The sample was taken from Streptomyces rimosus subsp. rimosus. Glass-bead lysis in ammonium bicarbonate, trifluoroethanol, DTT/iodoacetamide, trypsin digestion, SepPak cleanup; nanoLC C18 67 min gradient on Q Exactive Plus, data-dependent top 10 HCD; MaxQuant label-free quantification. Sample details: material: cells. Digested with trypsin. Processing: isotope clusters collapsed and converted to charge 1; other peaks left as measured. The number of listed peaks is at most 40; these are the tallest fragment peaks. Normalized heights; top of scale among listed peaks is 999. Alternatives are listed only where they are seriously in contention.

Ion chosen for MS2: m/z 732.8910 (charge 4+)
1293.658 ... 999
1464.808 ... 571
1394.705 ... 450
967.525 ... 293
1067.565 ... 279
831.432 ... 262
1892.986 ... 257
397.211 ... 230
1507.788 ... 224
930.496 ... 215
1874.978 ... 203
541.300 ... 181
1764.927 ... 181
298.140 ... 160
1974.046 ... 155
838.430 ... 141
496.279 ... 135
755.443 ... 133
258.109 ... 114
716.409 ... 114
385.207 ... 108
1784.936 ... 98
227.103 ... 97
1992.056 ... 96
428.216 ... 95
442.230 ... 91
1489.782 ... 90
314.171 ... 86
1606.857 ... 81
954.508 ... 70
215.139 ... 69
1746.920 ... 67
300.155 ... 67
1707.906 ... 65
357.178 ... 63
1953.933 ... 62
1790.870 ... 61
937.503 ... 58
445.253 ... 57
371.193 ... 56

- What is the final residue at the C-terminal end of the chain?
  R, arginine.

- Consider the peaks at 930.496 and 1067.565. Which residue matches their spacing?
  Gap: 137.069 | Match: histidine (H) | Residue mass: 137.059

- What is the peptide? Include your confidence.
  AIADAVPEAVVGAGTVLTPEHVDTAVAAGAR
Reliability: near certain, 98%

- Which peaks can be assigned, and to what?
  215.139: internal LT
227.103: internal PE
258.109: internal ADA
298.140: internal PEA
300.155: internal IAD
357.178: internal ADAV
371.193: b4
397.211: internal AVPE
442.230: b5
445.253: y5
496.279: internal PEAVV
541.300: b6
716.409: y8
831.432: y9
838.430: b9
930.496: y10
937.503: b10
1067.565: y11
1293.658: y13
1394.705: y14
1489.782: y15-H2O
1507.788: y15
1606.857: y16
1707.906: y17
1746.920: y18-H2O
1764.927: y18
1874.978: y20-H2O
1892.986: y20
1974.046: y21-H2O
1992.056: y21